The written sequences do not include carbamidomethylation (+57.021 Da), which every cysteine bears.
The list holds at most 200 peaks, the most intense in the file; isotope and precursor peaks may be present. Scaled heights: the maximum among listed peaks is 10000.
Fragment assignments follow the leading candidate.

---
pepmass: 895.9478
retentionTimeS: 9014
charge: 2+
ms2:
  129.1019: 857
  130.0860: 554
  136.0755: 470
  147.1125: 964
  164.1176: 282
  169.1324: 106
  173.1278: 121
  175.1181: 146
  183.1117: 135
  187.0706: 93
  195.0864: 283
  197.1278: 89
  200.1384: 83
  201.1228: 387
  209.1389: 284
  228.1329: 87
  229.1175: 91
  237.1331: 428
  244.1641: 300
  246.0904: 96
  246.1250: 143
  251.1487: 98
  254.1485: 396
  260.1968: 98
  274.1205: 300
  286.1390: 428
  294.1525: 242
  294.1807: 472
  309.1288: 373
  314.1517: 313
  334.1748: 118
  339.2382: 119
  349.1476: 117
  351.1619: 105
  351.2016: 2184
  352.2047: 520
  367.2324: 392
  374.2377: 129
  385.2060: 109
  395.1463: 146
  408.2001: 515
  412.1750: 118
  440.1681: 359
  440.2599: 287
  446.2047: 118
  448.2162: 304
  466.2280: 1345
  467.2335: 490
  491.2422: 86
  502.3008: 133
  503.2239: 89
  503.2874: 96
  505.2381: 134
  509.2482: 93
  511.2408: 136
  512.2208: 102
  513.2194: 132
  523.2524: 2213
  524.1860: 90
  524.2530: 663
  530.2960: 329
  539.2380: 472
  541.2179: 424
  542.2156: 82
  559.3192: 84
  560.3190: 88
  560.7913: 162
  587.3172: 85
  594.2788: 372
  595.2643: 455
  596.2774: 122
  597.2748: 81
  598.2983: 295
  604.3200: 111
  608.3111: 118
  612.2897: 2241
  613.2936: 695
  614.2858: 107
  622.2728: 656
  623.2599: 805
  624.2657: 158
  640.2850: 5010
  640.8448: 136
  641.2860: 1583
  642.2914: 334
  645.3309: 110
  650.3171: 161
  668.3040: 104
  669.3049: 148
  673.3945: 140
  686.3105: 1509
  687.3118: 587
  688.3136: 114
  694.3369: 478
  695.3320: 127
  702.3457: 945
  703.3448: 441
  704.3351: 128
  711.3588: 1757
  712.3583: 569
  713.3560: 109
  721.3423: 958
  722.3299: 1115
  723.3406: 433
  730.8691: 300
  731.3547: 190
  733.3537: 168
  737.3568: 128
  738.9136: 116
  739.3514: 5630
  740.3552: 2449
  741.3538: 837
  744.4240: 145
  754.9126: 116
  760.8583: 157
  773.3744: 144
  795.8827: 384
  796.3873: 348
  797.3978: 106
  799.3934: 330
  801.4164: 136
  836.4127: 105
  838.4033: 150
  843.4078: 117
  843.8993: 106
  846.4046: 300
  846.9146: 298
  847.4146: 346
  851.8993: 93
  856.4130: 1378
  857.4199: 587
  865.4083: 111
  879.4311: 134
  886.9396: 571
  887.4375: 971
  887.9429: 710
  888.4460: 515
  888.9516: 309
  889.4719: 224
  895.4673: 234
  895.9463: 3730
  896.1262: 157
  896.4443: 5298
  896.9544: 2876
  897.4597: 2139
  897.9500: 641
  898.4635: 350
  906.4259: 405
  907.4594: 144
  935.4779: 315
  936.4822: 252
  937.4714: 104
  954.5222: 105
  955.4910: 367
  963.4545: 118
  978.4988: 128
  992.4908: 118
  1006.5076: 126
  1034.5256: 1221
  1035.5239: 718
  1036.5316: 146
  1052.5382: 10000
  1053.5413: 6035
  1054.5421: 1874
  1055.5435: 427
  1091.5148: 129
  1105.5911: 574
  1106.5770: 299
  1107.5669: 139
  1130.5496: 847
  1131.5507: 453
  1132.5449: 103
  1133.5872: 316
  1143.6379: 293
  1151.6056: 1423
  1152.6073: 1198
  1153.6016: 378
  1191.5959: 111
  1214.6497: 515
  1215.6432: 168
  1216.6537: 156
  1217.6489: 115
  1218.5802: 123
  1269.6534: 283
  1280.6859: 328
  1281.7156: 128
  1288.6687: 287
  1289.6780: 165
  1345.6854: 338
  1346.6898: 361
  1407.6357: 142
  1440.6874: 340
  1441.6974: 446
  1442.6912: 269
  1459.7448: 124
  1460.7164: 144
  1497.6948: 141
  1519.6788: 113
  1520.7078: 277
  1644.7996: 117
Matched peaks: y1-H2O 129.10 | y1-NH3 130.09 | Y immonium 136.08 | y1 147.11 | int. VP-CO 169.13 | a2 173.13 | b2-H2O 183.11 | int. GH 195.09 | int. VP 197.13 | b2 201.12 | int. HV-CO 209.14 | int. HV 237.13 | int. MN 246.09 | int. PVG 254.15 | int. GHV 294.15 | y2 294.18 | int. NGH 309.13 | b3-H2O 314.15 | y3-NH3 334.17 | y3 351.20 | y3 13C 352.20 | int. PVGL 367.23 | int. NGHV 408.20 | int. MNGH 440.17 | b4 446.20 | y4-H2O 448.22 | y4 466.23 | y4 13C 467.23 | b5 503.22 | y5 523.25 | y5 13C 524.25 | int. PVGLY 530.30 | int. PVGLYG 587.32 | a6 612.29 | a6 13C 613.29 | b6-H2O 622.27 | b6-NH3 623.26 | b6-NH3 13C 624.27 | b6 640.29 | b6 13C 641.29 | b6 13C2 642.29 | y6 686.31 | y6 13C 687.31 | y6 13C2 688.31 | a7 711.36 | a7 13C 712.36 | a7 13C2 713.36 | b7-H2O 721.34 | b7-NH3 722.33 | b7 739.35 | b7 13C 740.36 | b7 13C2 741.35 | y15²⁺ 795.88 | y15²⁺ 13C 796.39 | y7 799.39 | b8 836.41 | y16²⁺ 846.40 | y8 856.41 | y8 13C 857.42 | prec-H2O²⁺ 886.94 | prec-NH3²⁺ 887.44 | prec-NH3²⁺ 13C 887.94 | prec-NH3²⁺ 13C2 888.45 | prec-NH3²⁺ 13C3 888.95 | prec²⁺ 895.95 | prec²⁺ 13C 896.44 | b9 935.48 | b9 13C 936.48 | y9 955.49 | b10 992.49 | y10 1052.54 | y10 13C 1053.54 | y10 13C2 1054.54 | y10 13C3 1055.54 | b11 1105.59 | y11 1151.61 | y11 13C 1152.61 | y11 13C2 1153.60 | y12 1288.67 | y12 13C 1289.68 | y13 1345.69 | y13 13C 1346.69 | b14 1440.69 | b14 13C 1441.70 | b14 13C2 1442.69 | y14 1459.74 | b15 1497.69 | b16 1644.80
Putative peptide: VTMNGHVPVGLYGN[Deamidated]GFK
Assignment confidence: 0.99
Other contenders: n/a
Formula: C81H123N21O23S
Precursor error: -0.6 ppm
Share of listed intensity explained: 75%
Bonds covered: 16 of 16
Protein match: MORC family CW-type zinc finger protein 3 (MORC3, Q14149)
Measured neutral mass: 1789.881 Da
Residues whose order the peaks leave open: none

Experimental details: Sample: Homo sapiens. Sample details: strain: K562; treatment: none (nuclear proteome); extract: nuclear extract, FASP digest; method: label-free, SAX fractionation; fraction: SAX pH 8. Enzyme used for proteolysis: trypsin. Fragmentation = HCD.